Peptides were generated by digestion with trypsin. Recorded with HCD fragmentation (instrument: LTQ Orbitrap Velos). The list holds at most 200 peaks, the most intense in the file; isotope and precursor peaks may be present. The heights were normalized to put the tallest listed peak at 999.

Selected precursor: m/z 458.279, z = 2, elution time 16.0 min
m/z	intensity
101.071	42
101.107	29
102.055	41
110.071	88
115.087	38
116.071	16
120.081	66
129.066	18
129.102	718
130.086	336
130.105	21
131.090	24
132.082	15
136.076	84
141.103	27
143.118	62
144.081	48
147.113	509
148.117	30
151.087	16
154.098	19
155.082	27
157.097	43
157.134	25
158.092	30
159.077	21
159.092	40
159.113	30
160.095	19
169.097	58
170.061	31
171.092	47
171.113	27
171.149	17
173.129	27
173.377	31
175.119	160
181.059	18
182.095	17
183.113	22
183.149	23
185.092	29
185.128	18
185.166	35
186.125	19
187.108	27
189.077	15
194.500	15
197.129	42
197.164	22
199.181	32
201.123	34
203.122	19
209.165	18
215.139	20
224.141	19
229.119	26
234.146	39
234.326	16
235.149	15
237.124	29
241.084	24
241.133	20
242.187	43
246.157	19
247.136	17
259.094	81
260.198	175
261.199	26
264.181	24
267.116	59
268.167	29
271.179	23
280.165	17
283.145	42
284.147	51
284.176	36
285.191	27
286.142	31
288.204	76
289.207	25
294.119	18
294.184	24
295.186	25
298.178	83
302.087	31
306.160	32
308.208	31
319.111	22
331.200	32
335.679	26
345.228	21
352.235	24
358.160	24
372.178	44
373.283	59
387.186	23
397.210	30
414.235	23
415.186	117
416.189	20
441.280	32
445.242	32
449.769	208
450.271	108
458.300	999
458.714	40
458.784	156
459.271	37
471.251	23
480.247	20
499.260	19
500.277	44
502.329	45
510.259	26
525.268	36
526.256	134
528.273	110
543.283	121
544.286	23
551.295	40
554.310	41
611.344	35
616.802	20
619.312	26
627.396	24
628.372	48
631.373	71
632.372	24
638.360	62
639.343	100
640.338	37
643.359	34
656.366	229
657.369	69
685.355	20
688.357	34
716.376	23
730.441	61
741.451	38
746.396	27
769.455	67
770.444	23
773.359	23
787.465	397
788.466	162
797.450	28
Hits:
1. KGVEEIIK, probability 99%
PTMs: none
Chemical formula: C41H74N10O13
Precursor neutral mass: 914.543 Da
Peak annotations: a1 = 101.107; imm E = 102.055; y1-H2O = 129.102; y1-NH3 = 130.086; y1-H2O iso1 = 130.105; y1-NH3 iso1 = 131.090; y1 = 147.113; y1 iso1 = 148.117; int(GV) = 157.097; b2-NH3 = 169.097; b2 = 186.125; int(VE-CO) = 201.123; int(VE) = 229.119; int(EE-H2O) = 241.084; y2-H2O = 242.187; int(EE) = 259.094; y2 = 260.198; y2 iso1 = 261.199; b3-NH3 = 268.167; b3 = 285.191; int(GVE) = 286.142; int(EEI) = 372.178; y3 = 373.283; b4-NH3 = 397.210; b4 = 414.235; int(GVEE) = 415.186; int(GVEE) iso1 = 416.189; parent-NH3++ = 449.769; parent-NH3++ iso1 = 450.271; int(VEEI) = 471.251; y4 = 502.329; b5-H2O = 525.268; b5-NH3 = 526.256; b5 = 543.283; b5 iso1 = 544.286; a6 = 628.372; y5 = 631.373; y5 iso1 = 632.372; b6-H2O = 638.360; b6-NH3 = 639.343; b6 = 656.366; b6 iso1 = 657.369; y6 = 730.441; a7 = 741.451; b7 = 769.455; y7-NH3 = 770.444; y7 = 787.465; y7 iso1 = 788.466